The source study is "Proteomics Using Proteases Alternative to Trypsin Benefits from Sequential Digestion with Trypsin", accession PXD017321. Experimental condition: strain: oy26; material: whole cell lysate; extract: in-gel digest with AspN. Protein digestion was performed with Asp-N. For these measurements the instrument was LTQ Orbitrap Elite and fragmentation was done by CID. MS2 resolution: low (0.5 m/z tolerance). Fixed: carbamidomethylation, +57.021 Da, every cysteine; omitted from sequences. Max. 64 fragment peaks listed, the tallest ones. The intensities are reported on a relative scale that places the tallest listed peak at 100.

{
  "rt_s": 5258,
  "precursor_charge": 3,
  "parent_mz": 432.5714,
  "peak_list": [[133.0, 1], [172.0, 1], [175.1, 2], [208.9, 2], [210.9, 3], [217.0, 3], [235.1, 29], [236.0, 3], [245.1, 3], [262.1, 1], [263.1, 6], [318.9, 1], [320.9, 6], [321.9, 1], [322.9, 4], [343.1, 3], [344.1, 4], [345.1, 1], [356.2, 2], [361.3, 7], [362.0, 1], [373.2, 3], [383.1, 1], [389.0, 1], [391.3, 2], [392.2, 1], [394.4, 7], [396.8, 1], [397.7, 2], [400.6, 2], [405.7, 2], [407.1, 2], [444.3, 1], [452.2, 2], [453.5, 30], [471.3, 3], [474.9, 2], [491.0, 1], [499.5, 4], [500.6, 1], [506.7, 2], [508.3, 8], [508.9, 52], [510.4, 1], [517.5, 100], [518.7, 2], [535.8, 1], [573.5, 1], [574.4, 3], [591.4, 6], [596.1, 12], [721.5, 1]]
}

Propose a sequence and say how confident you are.
DFQALFKKGEL (prob. 99%)

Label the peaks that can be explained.
235.1 a2 | 245.1 b2-H2O | 263.1 b2 | 361.3 y6²⁺ | 373.2 b3-H2O | 453.5 y8²⁺ | 508.3 y9-H2O²⁺ | 517.5 y9²⁺ | 574.4 y5